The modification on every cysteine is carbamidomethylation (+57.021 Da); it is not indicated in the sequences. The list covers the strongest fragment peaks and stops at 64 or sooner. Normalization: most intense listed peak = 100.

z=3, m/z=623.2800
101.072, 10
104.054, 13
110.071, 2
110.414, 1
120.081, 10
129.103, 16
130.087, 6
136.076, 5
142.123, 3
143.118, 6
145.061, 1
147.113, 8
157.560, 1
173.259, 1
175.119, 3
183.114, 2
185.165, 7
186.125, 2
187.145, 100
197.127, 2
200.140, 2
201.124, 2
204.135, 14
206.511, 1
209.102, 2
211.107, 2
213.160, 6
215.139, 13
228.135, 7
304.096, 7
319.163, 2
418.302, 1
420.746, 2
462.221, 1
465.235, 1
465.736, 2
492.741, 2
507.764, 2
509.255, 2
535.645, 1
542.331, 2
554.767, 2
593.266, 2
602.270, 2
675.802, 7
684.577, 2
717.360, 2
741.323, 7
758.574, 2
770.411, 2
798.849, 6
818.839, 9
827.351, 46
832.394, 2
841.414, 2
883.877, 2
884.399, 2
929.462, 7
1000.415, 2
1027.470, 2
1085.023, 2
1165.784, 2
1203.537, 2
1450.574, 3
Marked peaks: y1 at 147.113, y2 at 204.135, y3 at 319.163, y6 at 717.360, y7 at 832.394, y10 at 1203.537, y10^2 at 602.270, y11^2 at 675.802, y12^2 at 741.323, y13^2 at 798.849, y14^2 at 827.351, y15^2 at 883.877, b2 at 215.139, y1-18 at 129.103, y1-17 at 130.087, y2-18 at 186.125, y10-18^2 at 593.266, y14-17^2 at 818.839, b2-18 at 197.127, a2 at 187.145, internal GDM at 304.096, imm(Q) at 101.072, imm(M) at 104.054, imm(F) at 120.081
Top hit: TIGDMFQ(deam)NQDRNQDGK 35%; TIGDMFQN(deam)QDRNQDGK 35%; TIGDMFQNQ(deam)DRNQDGK 30%
These differ only in where the modification sits.
Species: Homo sapiens
Precursor neutral mass: 1866.818 Da

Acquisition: Sample organism: Homo sapiens. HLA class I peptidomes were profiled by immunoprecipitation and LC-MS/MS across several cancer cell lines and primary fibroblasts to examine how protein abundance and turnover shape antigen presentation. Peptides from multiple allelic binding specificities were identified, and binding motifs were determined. Conditions of this sample: material: cells; extract: HLA class I bound peptides (immunoprecipitation); fraction: SCX fraction 2. Fragment ions were generated by HCD.